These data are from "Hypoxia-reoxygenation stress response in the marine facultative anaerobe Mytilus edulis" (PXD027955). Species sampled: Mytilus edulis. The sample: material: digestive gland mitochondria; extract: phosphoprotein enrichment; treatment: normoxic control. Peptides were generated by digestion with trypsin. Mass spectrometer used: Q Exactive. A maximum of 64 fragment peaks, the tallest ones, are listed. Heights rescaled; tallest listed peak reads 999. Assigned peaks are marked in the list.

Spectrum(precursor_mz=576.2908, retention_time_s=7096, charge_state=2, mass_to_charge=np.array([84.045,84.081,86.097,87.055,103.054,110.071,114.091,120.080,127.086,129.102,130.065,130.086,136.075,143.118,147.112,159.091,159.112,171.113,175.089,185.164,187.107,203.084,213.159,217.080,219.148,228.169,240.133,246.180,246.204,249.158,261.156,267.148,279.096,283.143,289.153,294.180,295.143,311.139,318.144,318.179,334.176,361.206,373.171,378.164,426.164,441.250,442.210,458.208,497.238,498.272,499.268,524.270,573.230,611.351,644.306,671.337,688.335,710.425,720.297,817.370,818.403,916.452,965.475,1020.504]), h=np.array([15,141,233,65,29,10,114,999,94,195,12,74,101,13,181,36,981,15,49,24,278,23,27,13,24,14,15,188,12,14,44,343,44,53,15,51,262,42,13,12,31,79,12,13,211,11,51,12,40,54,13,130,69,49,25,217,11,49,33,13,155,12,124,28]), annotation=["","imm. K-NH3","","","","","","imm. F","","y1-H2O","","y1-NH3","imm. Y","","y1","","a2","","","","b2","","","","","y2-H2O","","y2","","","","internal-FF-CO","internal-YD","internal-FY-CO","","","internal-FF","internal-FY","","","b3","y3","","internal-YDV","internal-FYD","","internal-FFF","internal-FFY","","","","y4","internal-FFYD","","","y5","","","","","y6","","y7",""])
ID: SVFFFYDVK
Conf.: very high, 99%
Modifications: none; Elemental formula: C59H78N10O14; Theoretical neutral mass: 1150.5699 Da; Intensity explained: 79%; Bond coverage: 7 of 8; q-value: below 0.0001; Neutral mass: 1150.567 Da; Order not shown by the fragments: S1-V2
Looks chimeric with: AMIEKDEVVVIGFFK (3+, m/z 575.65): b2 203.084, y2 294.180, y3 441.250, y4 498.272, y5 611.351, b6 688.335, y6 710.425, b7 817.370